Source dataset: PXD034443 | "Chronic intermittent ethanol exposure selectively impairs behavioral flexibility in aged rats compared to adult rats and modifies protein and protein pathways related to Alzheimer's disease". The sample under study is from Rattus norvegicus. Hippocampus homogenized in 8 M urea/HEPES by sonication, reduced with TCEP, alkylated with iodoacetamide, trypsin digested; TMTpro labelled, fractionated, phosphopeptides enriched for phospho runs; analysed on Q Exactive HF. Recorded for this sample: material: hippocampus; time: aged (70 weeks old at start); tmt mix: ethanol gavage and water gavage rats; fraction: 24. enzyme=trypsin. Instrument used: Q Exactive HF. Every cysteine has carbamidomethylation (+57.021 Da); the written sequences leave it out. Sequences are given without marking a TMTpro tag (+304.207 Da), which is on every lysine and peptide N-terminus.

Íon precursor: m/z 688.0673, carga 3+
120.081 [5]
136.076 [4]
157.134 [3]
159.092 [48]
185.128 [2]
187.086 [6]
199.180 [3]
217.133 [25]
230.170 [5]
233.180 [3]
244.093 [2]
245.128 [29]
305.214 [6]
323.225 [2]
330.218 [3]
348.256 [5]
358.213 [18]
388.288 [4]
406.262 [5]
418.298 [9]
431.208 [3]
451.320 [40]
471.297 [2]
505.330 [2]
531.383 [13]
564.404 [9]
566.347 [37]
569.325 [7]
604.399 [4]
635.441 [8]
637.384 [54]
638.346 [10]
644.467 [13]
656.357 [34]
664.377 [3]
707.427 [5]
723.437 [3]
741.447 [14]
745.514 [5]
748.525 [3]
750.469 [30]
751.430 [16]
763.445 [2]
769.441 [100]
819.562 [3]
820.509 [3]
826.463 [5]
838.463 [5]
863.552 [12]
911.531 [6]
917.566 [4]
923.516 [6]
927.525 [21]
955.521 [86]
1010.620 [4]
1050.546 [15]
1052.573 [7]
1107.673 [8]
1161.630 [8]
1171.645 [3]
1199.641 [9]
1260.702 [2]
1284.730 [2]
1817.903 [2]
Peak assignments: 451.320 y1 +K, 566.347 y2 +D, 637.384 y3 +A, 750.469 y4 +L, 863.552 y5 +L, 1010.620 y6 +F, 1107.673 y7 +P, 406.262 b1 +T, 569.325 b2 +Y, 656.357 b3 +S, 769.441 b4 +L, 955.521 b5 +W, 1052.573 b6 +P, 1199.641 b7 +F, 638.346 b3-H2O, 751.430 b4-H2O, 741.447 a4, 927.525 a5, 1171.645 a7, 157.134 LA-CO internal, 185.128 LA internal, 217.133 PF-CO internal, 245.128 PF internal, 358.213 PFL internal, 431.208 WPF internal, 471.297 PFLL internal, 120.081 imm. F, 136.076 imm. Y, 159.092 imm. W, 305.214 tag ion
Sequence: TYSLWPFLLADK [almost certain]
PTMs: only the fixed ones
Molecular formula: C88[13C]14H154N16[15N]4O24
Theoretical neutral mass: 2061.1796 Da
Precursor error: +0.2 ppm
Share of listed intensity explained: 79%
Cleavages seen: 11 of 11
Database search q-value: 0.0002
From protein: Phosphatidylinositol-3,5-bisphosphate 3-phosphatase MTMR6 (Mtmr6, A0A0G2JXT6)
Location: 492-503
Species: Rattus norvegicus
Measured neutral mass: 2061.180 Da